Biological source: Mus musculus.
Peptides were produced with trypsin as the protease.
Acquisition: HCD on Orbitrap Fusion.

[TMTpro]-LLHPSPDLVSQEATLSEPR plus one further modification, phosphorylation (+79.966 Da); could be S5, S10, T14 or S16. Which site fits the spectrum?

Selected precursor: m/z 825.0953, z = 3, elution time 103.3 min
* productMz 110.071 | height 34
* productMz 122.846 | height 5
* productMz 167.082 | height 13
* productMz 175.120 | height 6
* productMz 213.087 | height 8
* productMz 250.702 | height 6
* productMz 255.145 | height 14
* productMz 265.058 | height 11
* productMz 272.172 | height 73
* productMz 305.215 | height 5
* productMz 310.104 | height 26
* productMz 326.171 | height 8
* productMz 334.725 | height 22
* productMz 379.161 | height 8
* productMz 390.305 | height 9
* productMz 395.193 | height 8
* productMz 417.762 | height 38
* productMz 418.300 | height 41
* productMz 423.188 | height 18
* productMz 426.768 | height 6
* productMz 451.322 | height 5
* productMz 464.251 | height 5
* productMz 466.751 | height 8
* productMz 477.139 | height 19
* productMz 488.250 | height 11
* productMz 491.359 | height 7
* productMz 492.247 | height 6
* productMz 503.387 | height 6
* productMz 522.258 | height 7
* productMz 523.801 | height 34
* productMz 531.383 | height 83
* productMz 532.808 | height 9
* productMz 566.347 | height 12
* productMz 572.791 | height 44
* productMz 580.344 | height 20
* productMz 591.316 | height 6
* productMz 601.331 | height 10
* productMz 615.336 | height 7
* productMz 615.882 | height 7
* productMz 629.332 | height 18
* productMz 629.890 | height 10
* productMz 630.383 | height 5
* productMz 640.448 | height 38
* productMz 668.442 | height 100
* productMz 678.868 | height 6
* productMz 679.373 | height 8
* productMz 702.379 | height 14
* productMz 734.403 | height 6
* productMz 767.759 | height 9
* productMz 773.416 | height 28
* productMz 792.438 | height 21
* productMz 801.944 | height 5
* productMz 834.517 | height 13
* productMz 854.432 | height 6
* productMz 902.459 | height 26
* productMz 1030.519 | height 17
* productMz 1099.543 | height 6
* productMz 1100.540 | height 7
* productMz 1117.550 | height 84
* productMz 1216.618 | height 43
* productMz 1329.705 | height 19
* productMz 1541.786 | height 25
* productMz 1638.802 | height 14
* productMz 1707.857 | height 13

The answer is S5, corresponding to [TMTpro]-LLHPS[Phospho]PDLVSQEATLSEPR. Ion evidence (b(7)^2 at 572.791, y(10) at 1117.550 and y(11) at 1216.618) fits S5, not S10. When tested against b(7)^2 at 572.791, y(10) at 1117.550 and y(11) at 1216.618, the placement at S5 holds and the placement at T14 does not. Placement on S5 fits b(7)^2 at 572.791, y(10) at 1117.550 and y(11) at 1216.618; placement on S16 does not.

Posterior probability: 99%
Peak annotations: 110.071 [immonium H], 175.120 [y(1)], 213.087 [int. PD], 255.145 [y(2)-NH3], 265.058 [int. PS[Phospho]], 272.172 [y(2)], 305.215 [cleaved tag], 326.171 [int. PDL], 334.725 [b(3)^2], 390.305 [a(1)], 417.762 [b(5)-H3PO4^2], 418.300 [b(1)], 466.751 [b(5)^2], 477.139 [int. PS[Phospho]PD], 488.250 [y(4)], 503.387 [a(2)], 523.801 [b(7)-H3PO4^2], 531.383 [b(2)], 572.791 [b(7)^2], 580.344 [b(8)-H3PO4^2], 601.331 [y(5)], 629.332 [b(8)^2], 640.448 [a(3)], 668.442 [b(3)], 678.868 [b(9)^2], 679.373 [b(9)^2+i], 702.379 [y(6)], 773.416 [y(7)], 792.438 [p-H3PO4^3], 801.944 [b(12)-H3PO4^2], 834.517 [b(5)-H3PO4], 854.432 [y(16)-H3PO4^2], 902.459 [y(8)], 1030.519 [y(9)], 1099.543 [y(10)-H2O], 1100.540 [y(10)-H2O+i], 1117.550 [y(10)], 1216.618 [y(11)], 1329.705 [y(12)], 1541.786 [y(14)], 1707.857 [y(16)-H3PO4]